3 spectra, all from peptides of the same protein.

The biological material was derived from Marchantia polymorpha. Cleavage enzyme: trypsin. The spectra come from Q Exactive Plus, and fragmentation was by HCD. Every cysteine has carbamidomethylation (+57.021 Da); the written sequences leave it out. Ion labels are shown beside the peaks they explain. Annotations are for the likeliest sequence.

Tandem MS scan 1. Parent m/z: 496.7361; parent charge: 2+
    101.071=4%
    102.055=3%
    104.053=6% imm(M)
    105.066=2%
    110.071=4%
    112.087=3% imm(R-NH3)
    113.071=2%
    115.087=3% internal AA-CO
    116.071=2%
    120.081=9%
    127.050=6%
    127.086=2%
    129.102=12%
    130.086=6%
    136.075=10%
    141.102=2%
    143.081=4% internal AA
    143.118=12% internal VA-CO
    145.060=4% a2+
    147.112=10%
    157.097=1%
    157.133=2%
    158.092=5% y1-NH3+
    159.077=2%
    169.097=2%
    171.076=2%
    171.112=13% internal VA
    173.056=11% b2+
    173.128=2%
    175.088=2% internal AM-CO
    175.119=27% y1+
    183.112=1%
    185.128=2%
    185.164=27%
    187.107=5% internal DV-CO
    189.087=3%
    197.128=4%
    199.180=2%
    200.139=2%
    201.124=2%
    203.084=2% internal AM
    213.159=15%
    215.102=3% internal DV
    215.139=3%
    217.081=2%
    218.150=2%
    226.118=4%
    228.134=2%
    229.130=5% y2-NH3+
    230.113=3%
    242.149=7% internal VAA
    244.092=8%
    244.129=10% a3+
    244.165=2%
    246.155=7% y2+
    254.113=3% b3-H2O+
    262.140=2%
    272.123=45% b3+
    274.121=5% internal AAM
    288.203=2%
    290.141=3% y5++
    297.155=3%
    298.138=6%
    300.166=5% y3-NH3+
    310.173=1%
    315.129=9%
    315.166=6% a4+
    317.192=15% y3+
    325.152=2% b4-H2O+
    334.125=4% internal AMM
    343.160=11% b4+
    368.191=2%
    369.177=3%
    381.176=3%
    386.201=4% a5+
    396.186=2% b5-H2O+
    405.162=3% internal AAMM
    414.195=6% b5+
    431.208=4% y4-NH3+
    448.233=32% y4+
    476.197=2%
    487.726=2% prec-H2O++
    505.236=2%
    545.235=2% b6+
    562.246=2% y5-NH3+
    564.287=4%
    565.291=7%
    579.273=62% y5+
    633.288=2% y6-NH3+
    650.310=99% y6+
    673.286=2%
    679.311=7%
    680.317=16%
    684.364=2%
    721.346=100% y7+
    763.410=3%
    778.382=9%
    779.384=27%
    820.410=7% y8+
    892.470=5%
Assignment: GDVAAMMAAR (0.99)

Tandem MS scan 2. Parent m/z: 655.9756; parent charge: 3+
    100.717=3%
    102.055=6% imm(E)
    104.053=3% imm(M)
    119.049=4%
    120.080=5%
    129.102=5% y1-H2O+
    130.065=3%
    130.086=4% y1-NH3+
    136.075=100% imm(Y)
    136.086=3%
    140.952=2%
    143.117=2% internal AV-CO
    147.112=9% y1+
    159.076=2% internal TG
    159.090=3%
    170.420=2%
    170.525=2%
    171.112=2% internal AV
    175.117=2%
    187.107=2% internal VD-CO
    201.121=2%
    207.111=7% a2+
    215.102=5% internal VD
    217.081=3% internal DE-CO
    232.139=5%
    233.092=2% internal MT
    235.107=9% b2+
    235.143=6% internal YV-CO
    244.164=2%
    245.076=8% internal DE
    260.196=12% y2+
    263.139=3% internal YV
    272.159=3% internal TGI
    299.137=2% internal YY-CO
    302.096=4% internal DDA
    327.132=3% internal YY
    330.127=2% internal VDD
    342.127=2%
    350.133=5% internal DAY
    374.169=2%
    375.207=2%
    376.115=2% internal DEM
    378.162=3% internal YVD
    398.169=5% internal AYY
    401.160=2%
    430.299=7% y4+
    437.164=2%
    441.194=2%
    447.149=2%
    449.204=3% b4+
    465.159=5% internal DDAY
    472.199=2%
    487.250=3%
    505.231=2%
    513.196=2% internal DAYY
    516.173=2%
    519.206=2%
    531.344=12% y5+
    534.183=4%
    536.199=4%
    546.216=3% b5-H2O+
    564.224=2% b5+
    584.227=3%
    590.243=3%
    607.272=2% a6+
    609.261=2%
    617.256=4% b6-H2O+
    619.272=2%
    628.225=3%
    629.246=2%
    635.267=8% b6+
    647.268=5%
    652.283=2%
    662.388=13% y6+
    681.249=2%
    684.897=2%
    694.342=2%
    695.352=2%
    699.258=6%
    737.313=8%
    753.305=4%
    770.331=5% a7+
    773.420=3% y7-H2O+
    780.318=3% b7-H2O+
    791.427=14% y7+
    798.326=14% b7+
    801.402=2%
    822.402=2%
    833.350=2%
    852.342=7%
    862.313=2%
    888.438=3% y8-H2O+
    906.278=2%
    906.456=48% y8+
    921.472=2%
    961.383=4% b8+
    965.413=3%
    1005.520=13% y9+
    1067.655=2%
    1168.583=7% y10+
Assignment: YAVDDAYYVDEMTGILK (0.99)

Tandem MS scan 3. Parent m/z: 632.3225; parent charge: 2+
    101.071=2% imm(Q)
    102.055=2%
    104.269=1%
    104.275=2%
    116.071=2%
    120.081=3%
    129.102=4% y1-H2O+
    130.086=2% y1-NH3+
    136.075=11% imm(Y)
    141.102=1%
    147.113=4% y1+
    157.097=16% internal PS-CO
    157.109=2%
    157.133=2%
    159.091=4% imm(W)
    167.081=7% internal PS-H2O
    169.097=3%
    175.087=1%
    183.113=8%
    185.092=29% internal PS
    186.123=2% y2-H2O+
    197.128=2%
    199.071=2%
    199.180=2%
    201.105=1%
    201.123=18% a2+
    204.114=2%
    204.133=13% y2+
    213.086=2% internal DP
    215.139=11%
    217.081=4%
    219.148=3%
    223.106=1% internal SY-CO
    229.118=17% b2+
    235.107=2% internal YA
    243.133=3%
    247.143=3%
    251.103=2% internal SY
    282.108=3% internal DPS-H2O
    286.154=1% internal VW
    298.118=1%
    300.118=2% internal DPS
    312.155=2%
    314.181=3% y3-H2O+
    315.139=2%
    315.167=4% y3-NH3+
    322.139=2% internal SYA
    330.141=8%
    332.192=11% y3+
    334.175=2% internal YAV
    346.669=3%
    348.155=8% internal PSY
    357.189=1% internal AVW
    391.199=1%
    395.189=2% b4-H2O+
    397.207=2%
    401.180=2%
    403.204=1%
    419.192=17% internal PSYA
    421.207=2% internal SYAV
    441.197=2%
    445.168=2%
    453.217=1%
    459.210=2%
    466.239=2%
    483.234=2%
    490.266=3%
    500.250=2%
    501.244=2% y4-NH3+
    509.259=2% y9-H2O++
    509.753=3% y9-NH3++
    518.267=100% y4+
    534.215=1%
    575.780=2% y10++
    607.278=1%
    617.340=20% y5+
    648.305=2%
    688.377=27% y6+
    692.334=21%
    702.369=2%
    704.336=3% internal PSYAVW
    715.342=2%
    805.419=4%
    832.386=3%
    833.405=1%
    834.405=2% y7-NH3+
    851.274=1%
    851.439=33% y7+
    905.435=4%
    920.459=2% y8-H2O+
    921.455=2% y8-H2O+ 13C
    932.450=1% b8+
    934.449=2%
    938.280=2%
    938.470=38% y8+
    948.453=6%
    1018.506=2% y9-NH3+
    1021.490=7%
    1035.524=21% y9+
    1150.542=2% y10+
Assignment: LDPSYAVWQGK (0.99)

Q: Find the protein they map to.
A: Xaa-Pro dipeptidase (AXG93_4448s1270, A0A176VE68).

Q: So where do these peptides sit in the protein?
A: LDPSYAVWQGK (99-109), YAVDDAYYVDEMTGILK (120-136), GDVAAMMAAR (321-330).

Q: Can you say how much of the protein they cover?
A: Of 471 residues, they cover 38 (8%).